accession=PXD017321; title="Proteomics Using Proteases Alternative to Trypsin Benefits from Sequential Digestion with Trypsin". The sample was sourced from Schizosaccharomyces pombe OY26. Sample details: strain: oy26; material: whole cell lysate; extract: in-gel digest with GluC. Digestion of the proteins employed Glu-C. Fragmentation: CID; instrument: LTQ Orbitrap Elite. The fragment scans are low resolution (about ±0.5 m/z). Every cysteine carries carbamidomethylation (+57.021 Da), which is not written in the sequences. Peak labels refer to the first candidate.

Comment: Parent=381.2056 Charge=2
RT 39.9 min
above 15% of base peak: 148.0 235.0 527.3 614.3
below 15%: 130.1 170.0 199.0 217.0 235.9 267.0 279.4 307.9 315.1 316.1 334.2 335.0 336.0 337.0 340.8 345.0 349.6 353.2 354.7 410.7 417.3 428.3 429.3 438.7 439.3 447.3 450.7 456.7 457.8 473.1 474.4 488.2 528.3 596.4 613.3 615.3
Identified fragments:
y(1)+ +E	148.0
y(2)+ +S	235.0
y(3)+ +V	334.2
y(4)+ +L	447.3
b(3)+ +KGE	315.1
b(4)+ +L	428.3
b(5)+ +V	527.3
b(6)+ +S	614.3
y(1)-H2O+	130.1
y(2)-H2O+	217.0
b(6)-H2O+	596.4
b(5)+ M+1	528.3
Shortlist:
- KGELVSE (possible)
- VQSLVSE (possible)
Another sequence also explains some of the peaks.
Measured neutral mass: 760.397 Da